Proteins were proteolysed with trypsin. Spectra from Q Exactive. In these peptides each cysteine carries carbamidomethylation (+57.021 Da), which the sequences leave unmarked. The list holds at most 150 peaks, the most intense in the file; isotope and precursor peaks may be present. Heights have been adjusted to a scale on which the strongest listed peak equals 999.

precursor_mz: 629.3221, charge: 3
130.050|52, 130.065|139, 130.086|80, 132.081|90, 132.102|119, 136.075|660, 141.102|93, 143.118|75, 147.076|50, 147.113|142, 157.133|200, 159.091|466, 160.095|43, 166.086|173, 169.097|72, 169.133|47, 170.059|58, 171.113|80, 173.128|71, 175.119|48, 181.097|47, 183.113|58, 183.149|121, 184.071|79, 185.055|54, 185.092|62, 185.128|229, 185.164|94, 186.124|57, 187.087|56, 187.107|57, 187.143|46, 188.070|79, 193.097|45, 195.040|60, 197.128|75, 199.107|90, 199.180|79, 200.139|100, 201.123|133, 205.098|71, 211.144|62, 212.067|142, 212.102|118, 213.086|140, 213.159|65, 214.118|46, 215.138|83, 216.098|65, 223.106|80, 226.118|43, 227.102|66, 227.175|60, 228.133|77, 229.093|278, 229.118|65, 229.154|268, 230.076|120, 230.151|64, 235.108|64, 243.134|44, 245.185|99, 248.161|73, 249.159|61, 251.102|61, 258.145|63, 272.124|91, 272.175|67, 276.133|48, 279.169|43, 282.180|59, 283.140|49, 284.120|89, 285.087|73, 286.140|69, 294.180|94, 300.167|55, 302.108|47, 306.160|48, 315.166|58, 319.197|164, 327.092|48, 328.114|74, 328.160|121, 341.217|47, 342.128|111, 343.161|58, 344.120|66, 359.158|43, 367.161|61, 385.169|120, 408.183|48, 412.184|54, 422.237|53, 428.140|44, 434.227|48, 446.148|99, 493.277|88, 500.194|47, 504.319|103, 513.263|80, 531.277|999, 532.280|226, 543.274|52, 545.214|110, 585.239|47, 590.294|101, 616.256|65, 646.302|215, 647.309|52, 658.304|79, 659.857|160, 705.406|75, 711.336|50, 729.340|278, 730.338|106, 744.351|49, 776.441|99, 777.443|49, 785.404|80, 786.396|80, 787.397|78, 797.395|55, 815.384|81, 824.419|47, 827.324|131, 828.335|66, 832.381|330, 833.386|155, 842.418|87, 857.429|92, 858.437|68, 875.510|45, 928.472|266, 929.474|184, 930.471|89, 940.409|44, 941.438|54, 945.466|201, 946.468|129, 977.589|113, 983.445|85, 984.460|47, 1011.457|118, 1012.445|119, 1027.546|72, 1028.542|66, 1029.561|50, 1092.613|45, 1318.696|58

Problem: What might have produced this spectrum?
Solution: IAVGSDADLVLWDPDATK
Estimated probability: 0.99

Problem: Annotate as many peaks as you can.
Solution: 147.113 = y1 | 248.161 = y2 | 319.197 = y3 | 434.227 = y4 | 531.277 = y5 | 646.302 = y6 | 832.381 = y7 | 945.466 = y8 | 185.128 = b2 | 341.217 = b4 | 543.274 = b6 | 729.340 = b8 | 842.418 = b9 | 130.086 = y1-NH3 | 230.151 = y2-H2O | 513.263 = y5-H2O | 408.183 = y7-NH3 2+ | 711.336 = b8-H2O | 824.419 = b9-H2O | 157.133 = a2 | 228.133 = AVG internal | 315.166 = AVGS internal | 328.114 = DPD internal | 359.158 = VGSD internal | 385.169 = PDAT internal | 159.091 = imm(W) | 160.095 = imm(W) iso1 | 532.280 = y5 iso1 | 647.309 = y6 iso1 | 730.338 = b8 iso1 | 833.386 = y7 iso1 | 946.468 = y8 iso1